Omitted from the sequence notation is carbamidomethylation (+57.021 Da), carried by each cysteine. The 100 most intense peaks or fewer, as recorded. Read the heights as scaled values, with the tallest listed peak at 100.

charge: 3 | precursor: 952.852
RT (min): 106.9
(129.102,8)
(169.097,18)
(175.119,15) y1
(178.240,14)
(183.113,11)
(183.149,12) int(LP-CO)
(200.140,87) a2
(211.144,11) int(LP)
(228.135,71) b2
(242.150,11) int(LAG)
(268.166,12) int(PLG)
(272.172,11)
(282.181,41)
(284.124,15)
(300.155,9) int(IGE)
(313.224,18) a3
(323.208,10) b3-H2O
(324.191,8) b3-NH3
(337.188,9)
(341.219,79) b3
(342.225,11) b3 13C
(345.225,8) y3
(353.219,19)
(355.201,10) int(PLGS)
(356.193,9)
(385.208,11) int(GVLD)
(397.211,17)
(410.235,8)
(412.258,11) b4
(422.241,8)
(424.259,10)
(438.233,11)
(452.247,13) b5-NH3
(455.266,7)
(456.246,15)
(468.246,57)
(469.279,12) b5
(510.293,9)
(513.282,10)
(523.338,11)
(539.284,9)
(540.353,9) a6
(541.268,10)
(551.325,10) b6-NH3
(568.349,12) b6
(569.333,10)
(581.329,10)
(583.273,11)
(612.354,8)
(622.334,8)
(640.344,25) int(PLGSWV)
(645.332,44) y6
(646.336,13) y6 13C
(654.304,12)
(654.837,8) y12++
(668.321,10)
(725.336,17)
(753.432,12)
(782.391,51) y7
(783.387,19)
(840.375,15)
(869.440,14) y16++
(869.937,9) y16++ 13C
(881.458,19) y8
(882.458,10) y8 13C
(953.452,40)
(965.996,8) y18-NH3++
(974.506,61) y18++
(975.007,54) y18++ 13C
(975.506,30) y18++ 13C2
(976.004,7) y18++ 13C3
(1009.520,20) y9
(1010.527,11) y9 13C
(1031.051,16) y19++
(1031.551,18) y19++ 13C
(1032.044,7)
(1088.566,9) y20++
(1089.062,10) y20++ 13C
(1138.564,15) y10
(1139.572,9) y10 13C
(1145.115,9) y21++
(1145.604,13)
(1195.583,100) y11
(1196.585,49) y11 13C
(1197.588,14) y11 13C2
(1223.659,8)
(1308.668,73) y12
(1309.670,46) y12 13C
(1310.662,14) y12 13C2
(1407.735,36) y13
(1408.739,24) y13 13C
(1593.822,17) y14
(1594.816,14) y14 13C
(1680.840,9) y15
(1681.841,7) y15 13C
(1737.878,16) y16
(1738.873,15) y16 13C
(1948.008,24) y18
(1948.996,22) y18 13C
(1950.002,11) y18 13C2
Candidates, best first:
* NLLAGVLDLPLGSWVIGEQVHGNEVAR (prob. 99%)
Mods: none
Chemical formula: C128H206N36O38
Theoretical neutral mass: 2855.5294 Da
Explained intensity: 72%
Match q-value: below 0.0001
Residues whose order the peaks leave open: N1-L2, P10-L11, G22-E24, V25-A26

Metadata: Source species: Moorella thermoacetica ATCC 39073. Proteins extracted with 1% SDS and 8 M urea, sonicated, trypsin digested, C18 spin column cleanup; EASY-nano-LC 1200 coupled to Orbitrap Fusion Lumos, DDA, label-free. Sample conditions: strain: ATCC 39073. Cleaved with trypsin. The instrument in this experiment was Orbitrap Fusion Lumos; ions were fragmented by HCD.